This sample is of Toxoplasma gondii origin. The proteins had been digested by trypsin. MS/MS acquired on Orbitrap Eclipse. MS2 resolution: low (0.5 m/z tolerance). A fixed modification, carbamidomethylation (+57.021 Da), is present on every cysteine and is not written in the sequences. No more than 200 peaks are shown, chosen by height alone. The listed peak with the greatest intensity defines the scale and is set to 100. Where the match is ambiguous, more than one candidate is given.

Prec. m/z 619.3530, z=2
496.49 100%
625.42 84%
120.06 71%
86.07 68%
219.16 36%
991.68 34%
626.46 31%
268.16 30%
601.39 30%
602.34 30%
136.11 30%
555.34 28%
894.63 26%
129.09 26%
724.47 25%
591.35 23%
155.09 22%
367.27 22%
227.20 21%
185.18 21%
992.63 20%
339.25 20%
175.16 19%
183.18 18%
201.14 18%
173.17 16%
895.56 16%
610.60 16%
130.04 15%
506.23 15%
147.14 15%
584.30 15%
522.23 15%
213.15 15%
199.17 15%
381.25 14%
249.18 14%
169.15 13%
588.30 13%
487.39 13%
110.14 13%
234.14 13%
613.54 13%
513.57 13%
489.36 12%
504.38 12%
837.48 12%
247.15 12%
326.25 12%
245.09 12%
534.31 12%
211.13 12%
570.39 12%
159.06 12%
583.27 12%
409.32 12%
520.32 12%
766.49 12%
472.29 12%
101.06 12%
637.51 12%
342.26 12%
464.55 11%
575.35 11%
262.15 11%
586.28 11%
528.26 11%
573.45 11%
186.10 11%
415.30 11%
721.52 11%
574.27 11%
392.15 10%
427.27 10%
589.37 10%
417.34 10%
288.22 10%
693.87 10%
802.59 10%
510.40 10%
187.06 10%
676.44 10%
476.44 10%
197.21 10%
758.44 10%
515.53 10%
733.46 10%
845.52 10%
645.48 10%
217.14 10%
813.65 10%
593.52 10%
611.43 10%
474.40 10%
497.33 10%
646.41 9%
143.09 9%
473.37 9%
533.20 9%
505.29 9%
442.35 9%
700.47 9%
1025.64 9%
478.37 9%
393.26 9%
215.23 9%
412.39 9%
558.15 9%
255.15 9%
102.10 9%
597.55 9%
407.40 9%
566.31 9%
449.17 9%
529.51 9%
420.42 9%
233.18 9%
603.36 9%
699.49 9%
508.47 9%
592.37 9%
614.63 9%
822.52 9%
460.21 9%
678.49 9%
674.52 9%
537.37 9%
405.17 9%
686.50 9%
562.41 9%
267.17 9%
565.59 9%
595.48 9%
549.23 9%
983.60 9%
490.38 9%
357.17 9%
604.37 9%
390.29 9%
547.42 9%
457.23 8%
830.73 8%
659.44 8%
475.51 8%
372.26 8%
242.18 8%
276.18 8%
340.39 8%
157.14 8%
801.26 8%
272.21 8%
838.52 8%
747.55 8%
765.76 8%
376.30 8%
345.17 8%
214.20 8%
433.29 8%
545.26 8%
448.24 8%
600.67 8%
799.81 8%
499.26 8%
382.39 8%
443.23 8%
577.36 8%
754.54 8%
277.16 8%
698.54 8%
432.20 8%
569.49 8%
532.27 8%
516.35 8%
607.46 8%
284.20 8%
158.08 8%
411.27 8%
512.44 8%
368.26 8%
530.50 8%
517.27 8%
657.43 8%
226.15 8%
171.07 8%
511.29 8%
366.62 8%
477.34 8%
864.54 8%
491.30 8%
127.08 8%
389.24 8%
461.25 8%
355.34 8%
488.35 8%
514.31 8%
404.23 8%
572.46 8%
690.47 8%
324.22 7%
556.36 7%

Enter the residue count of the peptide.
The peptide is 11 residues long.

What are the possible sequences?
VFPGLVPFFSK
Conf.: confident

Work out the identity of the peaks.
86.07 Imm-L/I | 120.06 Imm-F | 147.14 y1 | 219.16 a2 | 234.14 y2 | 247.15 b2 | 326.25 b3-H2O | 381.25 y3 | 496.49 y9 2+ | 514.31 b5 | 528.26 y4 | 607.46 y5-H2O | 610.60 parent-H2O 2+ | 613.54 b6 | 625.42 y5 | 626.46 y5 isotope | 724.47 y6 | 837.48 y7 | 838.52 y7 isotope | 894.63 y8 | 895.56 y8 isotope | 991.68 y9 | 992.63 y9 isotope

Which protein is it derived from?
Regulator of chromosome condensation (RCC1) repeat-containing protein (TGME49_248640, S8G9Q5), residues 91 to 101.

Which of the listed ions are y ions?
y1, y2, y3, y4, y5, y6, y7, y8 and y9.

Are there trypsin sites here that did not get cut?
Count: 0.